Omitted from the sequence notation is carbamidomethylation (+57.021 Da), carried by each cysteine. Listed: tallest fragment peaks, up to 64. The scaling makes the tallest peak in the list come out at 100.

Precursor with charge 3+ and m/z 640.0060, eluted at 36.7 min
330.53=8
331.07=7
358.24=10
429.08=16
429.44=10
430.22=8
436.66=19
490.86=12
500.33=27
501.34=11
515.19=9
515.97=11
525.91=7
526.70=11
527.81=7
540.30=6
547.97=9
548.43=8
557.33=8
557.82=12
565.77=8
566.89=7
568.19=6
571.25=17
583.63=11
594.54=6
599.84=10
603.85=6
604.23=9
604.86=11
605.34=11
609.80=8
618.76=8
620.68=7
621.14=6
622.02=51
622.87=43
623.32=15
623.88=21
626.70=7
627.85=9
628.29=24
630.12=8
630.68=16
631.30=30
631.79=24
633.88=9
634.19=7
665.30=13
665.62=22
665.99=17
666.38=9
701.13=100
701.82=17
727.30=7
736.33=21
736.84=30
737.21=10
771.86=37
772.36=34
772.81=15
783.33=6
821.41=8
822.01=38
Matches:
1. EFVAAASELKPDSGVNRK | 99%
Mods: none
Calculated mass: 1916.9956 Da
Precursor mass error: +0.3 ppm
Matched intensity: 32%
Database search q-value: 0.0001
Neutral mass: 1916.996 Da
Order taken from the database: E1-F2, L9-D12, S13-G14, V15-K18
Peak labels: y10²⁺ at 557.33, y11²⁺ at 622.02, y12²⁺ at 665.62, y13²⁺ at 701.13, y14²⁺ at 736.84, y15²⁺ at 771.86, y16²⁺ at 821.41, b12²⁺ at 630.12, b14²⁺ at 701.82, b3-H2O at 358.24, b6-H2O at 571.25, precursor-H2O³⁺ at 634.19

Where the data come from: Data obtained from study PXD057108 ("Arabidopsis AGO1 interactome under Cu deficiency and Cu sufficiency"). Derived from Arabidopsis thaliana. Sample details: strain: Col-0; material: seedlings; time: 12 days growth; extract: Strep-Tactin affinity purification of TST-AGO1 complexes. Digested with trypsin. Measured on Orbitrap Fusion (CID). Low-resolution MS/MS; allow 0.5 m/z on fragment masses.